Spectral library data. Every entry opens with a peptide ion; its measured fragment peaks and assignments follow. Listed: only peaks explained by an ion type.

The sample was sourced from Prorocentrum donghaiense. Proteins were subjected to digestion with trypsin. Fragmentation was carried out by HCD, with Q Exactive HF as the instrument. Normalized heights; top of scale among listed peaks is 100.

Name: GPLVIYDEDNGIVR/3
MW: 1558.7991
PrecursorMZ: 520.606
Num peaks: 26
102.055 24 Imm-E
127.086 24 a2
136.075 100 Imm-Y
155.081 46 b2
175.119 45 y1
185.164 20 internal-LV-28
213.159 11 internal-LV
217.081 13 internal-DE-28
240.170 13 a3
245.076 11 internal-DE
251.101 10 internal-YD-28
257.160 11 y2-17
268.165 39 b3
274.186 46 y2
279.099 14 internal-YD
339.238 23 a4
367.231 19 b4
387.269 10 y3
444.291 28 y4
452.320 10 a5
480.316 10 b5
541.307 13 y5-17
558.336 27 y5
656.333 11 y6-17
673.360 17 y6
917.423 12 y8
How sure: confident